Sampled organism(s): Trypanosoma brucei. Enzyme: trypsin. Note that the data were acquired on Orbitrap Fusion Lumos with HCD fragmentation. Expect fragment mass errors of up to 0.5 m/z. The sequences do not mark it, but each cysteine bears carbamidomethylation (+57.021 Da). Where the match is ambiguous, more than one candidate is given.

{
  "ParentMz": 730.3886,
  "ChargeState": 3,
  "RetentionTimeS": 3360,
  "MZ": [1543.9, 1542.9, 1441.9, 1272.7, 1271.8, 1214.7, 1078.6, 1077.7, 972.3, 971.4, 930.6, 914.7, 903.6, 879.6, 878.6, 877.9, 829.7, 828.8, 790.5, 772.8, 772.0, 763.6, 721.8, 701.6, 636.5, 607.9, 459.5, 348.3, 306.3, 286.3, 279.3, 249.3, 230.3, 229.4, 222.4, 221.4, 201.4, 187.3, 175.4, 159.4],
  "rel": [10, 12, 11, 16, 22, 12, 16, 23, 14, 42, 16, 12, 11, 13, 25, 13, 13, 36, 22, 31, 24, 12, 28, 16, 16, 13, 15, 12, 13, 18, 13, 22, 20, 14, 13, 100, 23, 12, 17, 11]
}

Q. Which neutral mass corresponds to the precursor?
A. Take the m/z, subtract 1.00728, multiply what remains by 3, and you get 2188.144 Da.

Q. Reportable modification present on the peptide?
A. No, there is none to report.

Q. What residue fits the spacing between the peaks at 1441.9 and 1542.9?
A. The observed gap, 101.0, agrees with the residue mass of threonine (T), 101.0.

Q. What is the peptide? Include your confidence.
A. TFGEVITGLGHFNDLEGVKR (0.99)

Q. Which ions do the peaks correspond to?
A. {"221.4": "a2", "971.4": "y18^2", "828.8": "y15^2", "721.8": "y13^2", "772.0": "y14^2", "1077.7": "y9", "249.3": "b2", "1271.8": "y11", "230.3": "y4^2", "286.3": "y2-17", "175.4": "y1", "930.6": "y8", "701.6": "y6", "1272.7": "y11+i", "636.5": "y11^2", "1078.6": "y9+i", "459.5": "y4", "607.9": "y10^2", "306.3": "b3", "1542.9": "y14", "1214.7": "y10", "1441.9": "y13", "1543.9": "y14+i"}

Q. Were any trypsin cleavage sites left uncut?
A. 1, on the C-terminal side of K19.

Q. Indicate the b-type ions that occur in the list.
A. b2 and b3.

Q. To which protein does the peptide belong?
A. Pentacotripeptide-repeat region of PRORP domain-containing protein (Tb09.211.3720, Q38DD7), residues 619 to 638.

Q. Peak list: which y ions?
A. y1, y4, y6, y8, y9, y10, y11, y13, y14, y15 and y18.